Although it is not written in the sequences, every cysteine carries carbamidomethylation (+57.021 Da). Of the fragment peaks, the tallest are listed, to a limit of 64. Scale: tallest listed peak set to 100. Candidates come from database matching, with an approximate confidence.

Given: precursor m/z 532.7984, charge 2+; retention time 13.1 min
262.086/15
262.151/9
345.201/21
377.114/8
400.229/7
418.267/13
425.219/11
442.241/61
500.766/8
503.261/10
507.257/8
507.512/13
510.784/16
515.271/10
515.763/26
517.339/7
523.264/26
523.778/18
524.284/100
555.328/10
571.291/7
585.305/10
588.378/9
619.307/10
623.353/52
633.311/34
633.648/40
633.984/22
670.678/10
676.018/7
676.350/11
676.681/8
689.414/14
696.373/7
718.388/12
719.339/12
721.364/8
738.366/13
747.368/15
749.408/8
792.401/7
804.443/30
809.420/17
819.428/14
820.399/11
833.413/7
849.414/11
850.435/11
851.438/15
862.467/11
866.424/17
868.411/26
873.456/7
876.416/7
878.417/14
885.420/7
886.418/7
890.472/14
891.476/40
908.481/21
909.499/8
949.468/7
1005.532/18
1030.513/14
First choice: RVADLYTAR (confidence 99%)
Modified residues: none
Formula: C46H77N15O14
Calculated mass: 1063.5774 Da
Precursor mass error: +4.5 ppm
Matched intensity: 33%
Cleavages seen: 8 of 8
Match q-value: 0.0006
Measured neutral mass: 1063.582 Da
Stretches of unproven order: none
Ions assigned:
b4-NH3: 425.219
b4: 442.241
parent-NH3^2+: 524.284
b5: 555.328
y5: 623.353
b6: 718.388
y6-NH3: 721.364
y6: 738.366
y7-NH3: 792.401
y7: 809.420
b7: 819.428
b8-NH3: 873.456
b8: 890.472
y8: 908.481

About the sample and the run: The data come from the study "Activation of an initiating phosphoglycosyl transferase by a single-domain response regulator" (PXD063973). The sample derives from Myxococcus xanthus DK 1622. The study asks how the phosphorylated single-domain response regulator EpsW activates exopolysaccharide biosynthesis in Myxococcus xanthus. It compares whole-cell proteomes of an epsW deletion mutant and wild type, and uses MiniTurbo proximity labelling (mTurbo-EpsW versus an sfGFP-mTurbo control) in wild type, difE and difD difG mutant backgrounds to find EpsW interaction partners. Digestion of the proteins employed trypsin. Setup: Orbitrap Exploris 480, HCD.